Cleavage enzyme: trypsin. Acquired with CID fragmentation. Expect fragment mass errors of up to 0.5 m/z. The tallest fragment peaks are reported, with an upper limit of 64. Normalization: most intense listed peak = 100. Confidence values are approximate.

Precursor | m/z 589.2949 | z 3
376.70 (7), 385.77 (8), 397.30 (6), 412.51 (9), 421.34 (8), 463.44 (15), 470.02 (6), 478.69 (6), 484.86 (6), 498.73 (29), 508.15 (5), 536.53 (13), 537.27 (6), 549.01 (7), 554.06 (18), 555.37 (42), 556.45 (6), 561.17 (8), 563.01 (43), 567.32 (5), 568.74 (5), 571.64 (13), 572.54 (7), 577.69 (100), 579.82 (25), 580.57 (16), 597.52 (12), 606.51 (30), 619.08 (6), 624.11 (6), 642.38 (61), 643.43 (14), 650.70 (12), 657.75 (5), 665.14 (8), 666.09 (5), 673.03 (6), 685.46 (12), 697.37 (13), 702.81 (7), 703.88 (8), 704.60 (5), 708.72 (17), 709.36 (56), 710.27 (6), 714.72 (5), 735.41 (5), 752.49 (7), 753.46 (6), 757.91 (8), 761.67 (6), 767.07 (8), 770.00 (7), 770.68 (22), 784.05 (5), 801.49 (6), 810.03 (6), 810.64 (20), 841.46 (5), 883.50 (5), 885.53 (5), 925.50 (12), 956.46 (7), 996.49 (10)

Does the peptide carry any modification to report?
No.

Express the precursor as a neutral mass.
Evaluating 3 × (m/z − 1.00728) gives 1764.863 Da.

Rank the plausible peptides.
LIHDAFLDAQSGTYSK, near certain, 99%

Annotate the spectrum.
y3 (397.30), y8-18^2 (412.51), y8^2 (421.34), b8^2 (463.44), b9^2 (498.73), b10-18^2 (554.06), y5 (555.37), y5 isotope (556.45), b10^2 (563.01), b11-18^2 (597.52), b11^2 (606.51), y6 (642.38), y6 isotope (643.43), b13^2 (685.46), b6 (697.37), b14^2 (767.07), y14^2 or y7 (770.68), b15^2 or b7 (810.64), y8 (841.46), b8 (925.50), y9 (956.46), b9 (996.49)

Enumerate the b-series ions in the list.
b6, b8, b9, b10, b11, b13 and b14.

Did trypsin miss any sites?
No site was missed.

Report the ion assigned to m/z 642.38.
m/z 642.38 = y6; the last 6 residues (SGTYSK), charge 1+.